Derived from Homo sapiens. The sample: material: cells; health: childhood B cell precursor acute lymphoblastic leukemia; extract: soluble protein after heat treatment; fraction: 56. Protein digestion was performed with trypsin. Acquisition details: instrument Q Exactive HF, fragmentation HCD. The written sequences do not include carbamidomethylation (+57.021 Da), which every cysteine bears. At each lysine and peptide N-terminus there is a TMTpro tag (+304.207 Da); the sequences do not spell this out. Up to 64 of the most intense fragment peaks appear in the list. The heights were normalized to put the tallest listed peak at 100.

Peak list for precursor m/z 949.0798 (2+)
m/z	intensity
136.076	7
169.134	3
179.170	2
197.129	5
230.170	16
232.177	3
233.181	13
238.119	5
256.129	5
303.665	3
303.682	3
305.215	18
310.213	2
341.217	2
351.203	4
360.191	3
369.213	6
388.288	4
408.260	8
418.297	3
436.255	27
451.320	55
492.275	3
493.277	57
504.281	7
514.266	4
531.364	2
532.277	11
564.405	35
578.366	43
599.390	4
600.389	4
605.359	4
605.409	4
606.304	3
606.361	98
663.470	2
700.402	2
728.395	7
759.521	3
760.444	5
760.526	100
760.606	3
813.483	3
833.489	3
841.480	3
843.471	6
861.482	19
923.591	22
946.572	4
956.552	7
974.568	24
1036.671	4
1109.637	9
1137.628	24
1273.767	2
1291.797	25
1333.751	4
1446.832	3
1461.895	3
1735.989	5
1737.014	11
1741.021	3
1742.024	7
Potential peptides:
* MGLPGTLYPVIK 99%
Modified residues: only the fixed ones | Mass error: +2.5 ppm | Matched intensity: 82% | Bonds covered: 9 of 11 | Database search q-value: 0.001 | Protein: DNA-binding protein Ikaros (IKZF1, Q13422) | Protein's organism: Homo sapiens | Neutral mass: 1896.145 Da | Termini: one end was not made by the enzyme
Peaks accounted for: immonium Y (136.076), internal PV-CO (169.134), internal PV (197.129), internal PGT-H2O (238.119), internal PGT (256.129), intact tag (305.215), internal PVI (310.213), internal YPV (360.191), internal LPGT (369.213), a1+ (408.260), b1+ (436.255), y1+ (451.320), b2+ (493.277), internal PGTLY (532.277), y2+ (564.405), a3+ (578.366), b3+ (606.361), y3+ (663.470), y4+ (760.526), a6+ (833.489), b6-H2O+ (843.471), b6+ (861.482), y5+ (923.591), a7+ (946.572), b7-H2O+ (956.552), b7+ (974.568), y6+ (1036.671), a8+ (1109.637), b8+ (1137.628), y9+ (1291.797), b10+ (1333.751), b11+ (1446.832), y11+ (1461.895)